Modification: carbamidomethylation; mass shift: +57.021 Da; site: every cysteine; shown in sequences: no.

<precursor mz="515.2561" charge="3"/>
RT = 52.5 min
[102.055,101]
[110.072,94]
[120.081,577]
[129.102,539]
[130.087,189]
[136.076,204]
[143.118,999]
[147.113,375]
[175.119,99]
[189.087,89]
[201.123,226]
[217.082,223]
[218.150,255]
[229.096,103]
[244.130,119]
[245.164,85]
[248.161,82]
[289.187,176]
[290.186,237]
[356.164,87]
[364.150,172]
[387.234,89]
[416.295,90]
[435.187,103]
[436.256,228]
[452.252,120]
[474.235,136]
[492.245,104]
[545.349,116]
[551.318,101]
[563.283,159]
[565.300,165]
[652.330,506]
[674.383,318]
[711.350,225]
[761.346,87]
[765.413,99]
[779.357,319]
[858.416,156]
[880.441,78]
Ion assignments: y1 (147.113), y2 (218.150), y3 (289.187), y4 (436.256), y5 (565.300), y6 (652.330), y7 (765.413), y8 (880.441), b2 (244.130), b4 (492.245), b5 (563.283), b7 (779.357), y1-18 (129.102), y1-17 (130.087), y2-17 (201.123), b4-18 (474.235), b7-18 (761.346), internal TD-28 (189.087), internal TD (217.082), internal DFT (364.150), internal DFTA (435.187), immonium E (102.055), immonium F (120.081)
What it could be:
- KDFTATDLSEFAAK	90%
PTMs: none
Formula: C69H106N16O24
Theoretical neutral mass: 1542.7566 Da
Cleavages seen: 11 of 13
Source protein: 3-ketoacyl-CoA thiolase, mitochondrial (ACAA2, P42765)
Organism: Homo sapiens
Measured neutral mass: 1542.746 Da

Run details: Sample: Homo sapiens. Recorded for this sample: material: liver tissue; method: LC-MS/MS, Q Exactive HF. The fragments were produced by HCD.